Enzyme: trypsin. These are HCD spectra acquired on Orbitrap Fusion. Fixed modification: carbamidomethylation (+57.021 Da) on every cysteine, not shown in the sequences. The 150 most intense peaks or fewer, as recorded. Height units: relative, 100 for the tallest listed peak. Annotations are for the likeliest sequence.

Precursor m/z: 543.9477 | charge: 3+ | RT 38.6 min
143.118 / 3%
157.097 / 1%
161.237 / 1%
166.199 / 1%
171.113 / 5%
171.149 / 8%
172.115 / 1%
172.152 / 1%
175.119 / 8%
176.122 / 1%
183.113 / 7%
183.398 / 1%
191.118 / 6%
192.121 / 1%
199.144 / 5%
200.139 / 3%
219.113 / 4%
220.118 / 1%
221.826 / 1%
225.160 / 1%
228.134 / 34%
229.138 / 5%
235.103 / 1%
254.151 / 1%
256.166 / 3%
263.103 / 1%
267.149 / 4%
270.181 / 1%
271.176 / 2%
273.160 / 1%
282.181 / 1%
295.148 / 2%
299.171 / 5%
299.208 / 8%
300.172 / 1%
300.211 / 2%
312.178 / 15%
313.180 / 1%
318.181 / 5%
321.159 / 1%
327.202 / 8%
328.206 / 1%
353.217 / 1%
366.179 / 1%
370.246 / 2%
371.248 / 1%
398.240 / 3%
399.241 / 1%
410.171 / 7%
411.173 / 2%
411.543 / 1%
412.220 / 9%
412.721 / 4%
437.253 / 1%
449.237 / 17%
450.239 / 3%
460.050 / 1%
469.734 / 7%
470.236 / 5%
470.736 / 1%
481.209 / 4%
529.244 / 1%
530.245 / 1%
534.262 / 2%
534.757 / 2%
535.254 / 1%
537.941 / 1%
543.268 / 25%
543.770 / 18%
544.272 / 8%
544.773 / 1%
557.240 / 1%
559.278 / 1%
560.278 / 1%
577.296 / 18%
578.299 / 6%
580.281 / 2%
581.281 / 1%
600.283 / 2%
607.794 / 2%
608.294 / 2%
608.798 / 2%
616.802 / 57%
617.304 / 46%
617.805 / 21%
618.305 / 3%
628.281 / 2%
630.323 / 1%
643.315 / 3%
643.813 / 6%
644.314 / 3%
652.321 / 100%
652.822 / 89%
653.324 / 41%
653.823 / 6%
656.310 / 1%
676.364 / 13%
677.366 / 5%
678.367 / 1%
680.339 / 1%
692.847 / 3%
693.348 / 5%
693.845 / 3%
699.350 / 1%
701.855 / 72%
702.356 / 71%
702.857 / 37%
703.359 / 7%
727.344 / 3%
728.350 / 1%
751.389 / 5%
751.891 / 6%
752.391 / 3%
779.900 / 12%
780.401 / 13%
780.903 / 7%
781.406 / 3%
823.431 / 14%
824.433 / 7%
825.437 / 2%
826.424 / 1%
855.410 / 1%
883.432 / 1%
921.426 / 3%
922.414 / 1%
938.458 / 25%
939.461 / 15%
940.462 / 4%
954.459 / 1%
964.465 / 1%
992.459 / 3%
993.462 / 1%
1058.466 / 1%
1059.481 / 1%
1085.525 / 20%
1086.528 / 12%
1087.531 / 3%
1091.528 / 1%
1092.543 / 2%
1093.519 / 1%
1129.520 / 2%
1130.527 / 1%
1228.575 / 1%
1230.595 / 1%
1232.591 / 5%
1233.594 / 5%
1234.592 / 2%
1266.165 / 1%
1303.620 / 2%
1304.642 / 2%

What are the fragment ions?
175.12 y1
312.18 y2
449.24 y3
577.30 y4
676.36 y5
823.43 y6
412.22 y6(2+)
938.46 y7
469.73 y7(2+)
1085.53 y8
1232.59 y9
616.80 y9(2+)
652.32 y10(2+)
701.86 y11(2+)
751.39 y12(2+)
779.90 y13(2+)
228.13 b3
327.20 b4
398.24 b5
295.15 y2-NH3
921.43 y7-NH3
534.26 y8-H2O(2+)
534.76 y8-NH3(2+)
607.79 y9-H2O(2+)
643.32 y10-H2O(2+)
643.81 y10-NH3(2+)
692.85 y11-H2O(2+)
693.35 y11-NH3(2+)
200.14 a3
299.21 a4
370.25 a5
537.94 precursor-H2O(3+)
143.12 int(VA-CO)
157.10 int(GV)
171.11 int(VA)
171.15 int(VV-CO)
191.12 int(AF-CO)
199.14 int(VV)
219.11 int(AF)
256.17 int(GVV)
263.10 int(FD)
270.18 int(VVA)
318.18 int(VAF)
366.18 int(AFF)
410.17 int(FFD)
481.21 int(AFFD)
557.24 int(FFDF)
172.12 int(VA) 13C
172.15 int(VV-CO) 13C
176.12 y1 13C
192.12 int(AF-CO) 13C
220.12 int(AF) 13C
229.14 b3 13C
300.21 a4 13C
313.18 y2 13C
328.21 b4 13C
371.25 a5 13C
399.24 b5 13C
411.17 int(FFD) 13C
412.72 y6(2+) 13C
450.24 y3 13C
470.24 y7(2+) 13C
470.74 y7(2+) 13C2
535.25 y8-NH3(2+) 13C
578.30 y4 13C
608.29 y9-H2O(2+) 13C
608.80 y9-H2O(2+) 13C2
617.30 y9(2+) 13C
617.81 y9(2+) 13C2
618.31 y9(2+) 13C3
644.31 y10-NH3(2+) 13C
652.82 y10(2+) 13C
653.32 y10(2+) 13C2
653.82 y10(2+) 13C3
677.37 y5 13C
678.37 y5 13C2
693.85 y11-NH3(2+) 13C
702.36 y11(2+) 13C
702.86 y11(2+) 13C2
703.36 y11(2+) 13C3
751.89 y12(2+) 13C
752.39 y12(2+) 13C2
780.40 y13(2+) 13C
780.90 y13(2+) 13C2
781.41 y13(2+) 13C3
824.43 y6 13C
825.44 y6 13C2
939.46 y7 13C
940.46 y7 13C2
1086.53 y8 13C
1087.53 y8 13C2
1233.59 y9 13C
1234.59 y9 13C2

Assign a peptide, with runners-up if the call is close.
AGVVAFFDFVQHHR [0.99]

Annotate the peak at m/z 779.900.
The peak at m/z 779.900 comes from y13(2+), that is, the last 13 residues (GVVAFFDFVQHHR), charge 2+.